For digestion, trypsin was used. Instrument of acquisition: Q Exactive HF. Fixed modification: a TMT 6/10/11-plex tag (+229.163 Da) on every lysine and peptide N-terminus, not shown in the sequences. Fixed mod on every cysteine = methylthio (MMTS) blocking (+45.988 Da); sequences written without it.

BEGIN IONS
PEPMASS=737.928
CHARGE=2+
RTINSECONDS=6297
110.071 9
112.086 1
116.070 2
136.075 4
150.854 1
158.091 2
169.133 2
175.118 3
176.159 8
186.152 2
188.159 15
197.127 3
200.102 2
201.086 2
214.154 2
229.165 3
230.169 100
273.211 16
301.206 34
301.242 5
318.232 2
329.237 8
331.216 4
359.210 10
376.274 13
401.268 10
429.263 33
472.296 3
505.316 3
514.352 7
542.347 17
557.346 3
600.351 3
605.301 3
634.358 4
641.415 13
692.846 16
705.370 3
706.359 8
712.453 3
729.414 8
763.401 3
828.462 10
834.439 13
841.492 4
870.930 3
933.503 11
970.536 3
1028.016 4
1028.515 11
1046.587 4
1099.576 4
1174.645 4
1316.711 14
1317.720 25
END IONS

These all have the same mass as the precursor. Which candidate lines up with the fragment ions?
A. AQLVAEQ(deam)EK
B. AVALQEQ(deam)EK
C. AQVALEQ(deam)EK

The answer is A. The counts of b and y ions that match are 16 for A, 10 for B and 12 for C.

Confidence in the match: confident, 99%
Peak assignments:
376.274	y1
505.316	y2
634.358	y3
763.401	y4
834.439	y5
933.503	y6
1046.587	y7
1174.645	y8
301.206	b1
429.263	b2
542.347	b3
641.415	b4
712.453	b5
841.492	b6
970.536	b7
1099.576	b8
273.211	a1
401.268	a2
514.352	a3
729.414	prec-NH3++
201.086	internal AE
230.169	cleaved tag